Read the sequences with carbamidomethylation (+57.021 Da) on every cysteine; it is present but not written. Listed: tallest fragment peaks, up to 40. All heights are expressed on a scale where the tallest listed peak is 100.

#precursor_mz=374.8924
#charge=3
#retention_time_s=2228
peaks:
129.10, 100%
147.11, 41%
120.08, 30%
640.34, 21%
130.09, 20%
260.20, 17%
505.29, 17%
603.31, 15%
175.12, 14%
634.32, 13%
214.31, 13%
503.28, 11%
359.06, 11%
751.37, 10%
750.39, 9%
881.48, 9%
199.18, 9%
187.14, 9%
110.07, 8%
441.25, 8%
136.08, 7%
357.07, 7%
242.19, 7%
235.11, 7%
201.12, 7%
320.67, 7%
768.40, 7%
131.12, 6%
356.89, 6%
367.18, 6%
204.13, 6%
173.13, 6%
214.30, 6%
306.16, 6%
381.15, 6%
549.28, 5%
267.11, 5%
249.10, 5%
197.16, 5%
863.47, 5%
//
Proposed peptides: {"IKLQHENLK": "near certain"}
PTMs: none; Formula: C50H87N15O14; Matched intensity: 60%; Cleavages seen: 7 of 8; Measured neutral mass: 1121.655 Da
Fragment ions: Imm-H (110.07) | y1-18 (129.10) | y1-17 (130.09) | y1 (147.11) | b2 (242.19) | y2 (260.20) | y5(2+) (320.67) | int HEN (381.15) | y7(2+) (441.25) | y4 (503.28) | y8(2+) (505.29) | y5 (640.34) | y6-18 (750.39) | y6-17 (751.37) | y6 (768.40) | b7 (863.47) | y7 (881.48)

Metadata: Species of origin: Nautilia sp. PV-1. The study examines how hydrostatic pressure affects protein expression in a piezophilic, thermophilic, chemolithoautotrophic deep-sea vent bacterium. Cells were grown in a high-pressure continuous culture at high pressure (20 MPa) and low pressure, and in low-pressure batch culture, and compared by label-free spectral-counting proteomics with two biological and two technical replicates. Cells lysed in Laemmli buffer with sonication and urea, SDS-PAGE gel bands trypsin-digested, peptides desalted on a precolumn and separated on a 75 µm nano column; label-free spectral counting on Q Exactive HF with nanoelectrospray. Sample conditions: strain: PV-1; material: cells; genome: NZ_CP026530. Cleaved with trypsin. These spectra were measured on Q Exactive HF.